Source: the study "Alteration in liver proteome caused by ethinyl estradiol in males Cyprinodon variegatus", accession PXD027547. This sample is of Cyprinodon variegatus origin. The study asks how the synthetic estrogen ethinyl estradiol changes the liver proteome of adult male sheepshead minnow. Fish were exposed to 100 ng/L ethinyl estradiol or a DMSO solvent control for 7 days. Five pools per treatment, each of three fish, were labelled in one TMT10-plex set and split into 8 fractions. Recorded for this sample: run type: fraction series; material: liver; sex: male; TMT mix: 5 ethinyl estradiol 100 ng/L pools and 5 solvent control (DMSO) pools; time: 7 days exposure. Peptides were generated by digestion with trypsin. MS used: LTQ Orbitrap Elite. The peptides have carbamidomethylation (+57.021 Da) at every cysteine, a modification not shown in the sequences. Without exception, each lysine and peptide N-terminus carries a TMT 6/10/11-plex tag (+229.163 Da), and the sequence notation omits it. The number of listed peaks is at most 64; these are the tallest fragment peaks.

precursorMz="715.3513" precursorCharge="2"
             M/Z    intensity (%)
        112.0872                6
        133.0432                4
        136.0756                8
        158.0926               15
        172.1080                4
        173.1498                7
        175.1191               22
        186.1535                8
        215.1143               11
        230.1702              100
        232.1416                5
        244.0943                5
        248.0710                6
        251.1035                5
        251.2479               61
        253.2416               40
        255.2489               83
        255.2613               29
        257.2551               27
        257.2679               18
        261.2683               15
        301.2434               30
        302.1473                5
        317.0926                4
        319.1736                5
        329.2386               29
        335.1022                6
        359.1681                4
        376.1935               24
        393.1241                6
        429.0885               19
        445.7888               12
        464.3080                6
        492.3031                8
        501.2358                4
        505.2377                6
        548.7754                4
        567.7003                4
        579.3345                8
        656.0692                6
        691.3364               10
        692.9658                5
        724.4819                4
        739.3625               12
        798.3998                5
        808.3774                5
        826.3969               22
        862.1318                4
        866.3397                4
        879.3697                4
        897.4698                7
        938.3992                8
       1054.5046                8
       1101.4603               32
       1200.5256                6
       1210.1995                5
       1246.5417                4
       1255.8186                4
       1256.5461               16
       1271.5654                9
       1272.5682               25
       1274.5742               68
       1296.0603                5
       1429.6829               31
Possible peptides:
  VYSCSVEGSGR (99%)
Mods: only the fixed ones
Elemental formula: C56[13C]4H97N16[15N]O21S
Theoretical neutral mass: 1428.6870 Da
Error: +0.7 ppm
Share of listed intensity explained: 42%
Bonds covered: 10 of 10
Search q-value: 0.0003
Residues whose order the peaks leave open: none
Peak identities: {"112.0872": "R-NH3 immonium", "133.0432": "C(cam) immonium", "136.0756": "Y immonium", "158.0926": "y1-NH3", "175.1191": "y1", "215.1143": "y2-NH3", "230.1702": "tag ion", "232.1416": "y2", "301.2434": "a1", "302.1473": "y3-NH3", "317.0926": "internal SCS-H2O", "319.1736": "y3", "329.2386": "b1", "335.1022": "internal SCS", "359.1681": "y4-NH3", "376.1935": "y4", "464.3080": "a2", "492.3031": "b2", "505.2377": "y5", "579.3345": "b3", "691.3364": "y7", "739.3625": "b4", "798.3998": "a5", "808.3774": "b5-H2O", "826.3969": "b5", "938.3992": "y9", "1054.5046": "b7", "1101.4603": "y10"}